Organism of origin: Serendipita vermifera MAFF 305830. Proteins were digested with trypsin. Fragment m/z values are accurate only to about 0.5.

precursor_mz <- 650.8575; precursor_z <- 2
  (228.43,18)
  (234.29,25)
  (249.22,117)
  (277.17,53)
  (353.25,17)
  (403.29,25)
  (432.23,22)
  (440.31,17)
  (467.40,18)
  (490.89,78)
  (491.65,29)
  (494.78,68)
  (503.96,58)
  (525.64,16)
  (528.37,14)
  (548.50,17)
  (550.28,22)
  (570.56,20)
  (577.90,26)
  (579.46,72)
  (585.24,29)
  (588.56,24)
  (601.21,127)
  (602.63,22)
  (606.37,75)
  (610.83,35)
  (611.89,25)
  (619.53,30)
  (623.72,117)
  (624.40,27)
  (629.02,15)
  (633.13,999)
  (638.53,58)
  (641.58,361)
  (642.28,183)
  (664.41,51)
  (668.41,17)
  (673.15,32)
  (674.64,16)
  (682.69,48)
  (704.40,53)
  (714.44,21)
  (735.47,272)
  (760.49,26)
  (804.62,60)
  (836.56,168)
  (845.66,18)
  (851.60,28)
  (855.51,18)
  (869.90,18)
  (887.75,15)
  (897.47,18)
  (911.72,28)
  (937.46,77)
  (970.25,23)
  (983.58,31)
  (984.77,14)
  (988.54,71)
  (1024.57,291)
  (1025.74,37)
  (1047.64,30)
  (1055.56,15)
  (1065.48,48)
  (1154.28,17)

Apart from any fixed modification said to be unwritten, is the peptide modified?
No.

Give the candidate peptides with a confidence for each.
LYSTTGVFTLAK
Confidence: 99%
Not ruled out: none

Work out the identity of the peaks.
a2 249.22, b2 277.17, y4 432.23, y5 579.46, p-H2O++ 641.58, b7-H2O 704.40, y7 735.47, y8 836.56, b8-H2O 851.60, y10 1024.57, y10 isotope 1025.74

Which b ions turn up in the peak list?
b2.